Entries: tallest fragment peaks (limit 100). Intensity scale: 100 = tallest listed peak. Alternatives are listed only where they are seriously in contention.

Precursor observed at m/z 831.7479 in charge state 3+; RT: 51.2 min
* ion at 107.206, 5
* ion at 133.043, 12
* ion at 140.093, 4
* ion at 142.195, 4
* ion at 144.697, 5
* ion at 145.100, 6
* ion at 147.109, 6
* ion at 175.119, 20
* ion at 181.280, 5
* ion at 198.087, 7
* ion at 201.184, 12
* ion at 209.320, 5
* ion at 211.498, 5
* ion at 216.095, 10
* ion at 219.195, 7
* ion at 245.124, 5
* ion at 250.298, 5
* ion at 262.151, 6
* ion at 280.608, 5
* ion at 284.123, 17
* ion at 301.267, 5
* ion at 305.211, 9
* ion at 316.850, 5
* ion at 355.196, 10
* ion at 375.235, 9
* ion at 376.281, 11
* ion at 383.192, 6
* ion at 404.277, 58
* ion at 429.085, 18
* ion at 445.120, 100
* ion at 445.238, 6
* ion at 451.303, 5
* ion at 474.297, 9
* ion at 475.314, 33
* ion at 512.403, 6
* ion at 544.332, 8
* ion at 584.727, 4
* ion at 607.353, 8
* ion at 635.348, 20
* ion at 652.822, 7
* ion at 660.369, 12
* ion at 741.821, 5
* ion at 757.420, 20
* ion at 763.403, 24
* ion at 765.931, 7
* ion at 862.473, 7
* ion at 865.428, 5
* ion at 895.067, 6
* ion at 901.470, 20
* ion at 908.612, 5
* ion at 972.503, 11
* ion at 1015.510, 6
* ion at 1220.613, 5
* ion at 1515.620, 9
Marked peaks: 175.119 is y1 +R; 262.151 is y2 +S; 375.235 is y3 +L; 474.297 is y4 +V; 660.369 is y6 +GE; 757.420 is y7 +P; 901.470 is y9 +GS; 972.503 is y10 +A; 404.277 is b1 +[iTRAQ8plex]-V; 475.314 is b2 +A; 635.348 is b3 +C[Carbamidomethyl]; 763.403 is b4 +Q; 862.473 is b5 +V; 245.124 is y2-17; 376.281 is a1; 607.353 is a3; 198.087 is int NT-18; 216.095 is int NT; 284.123 is int PGE; 383.192 is int PGEV; 133.043 is Imm-C(cam); 305.211 is whole tag
Putative peptide: [iTRAQ8plex]-VAC[Carbamidomethyl]QVNDNTNTAGSPGEVLSR
Match confidence: 99%
Also possible: none found
Mods: an iTRAQ 8-plex tag on the N-terminus and carbamidomethylation on C3 | Chemical formula: C94[13C]7H169N32[15N]O38S | Calculated monoisotopic mass: 2492.2232 Da | Mass error: -0.5 ppm | Bonds covered: 13 of 20 | Observed mass: 2492.222 Da

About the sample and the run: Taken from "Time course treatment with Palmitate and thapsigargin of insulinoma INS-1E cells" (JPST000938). Derived from Rattus rattus. The protein sample was treated with trypsin for digestion. Instrument: LTQ Orbitrap Velos, HCD.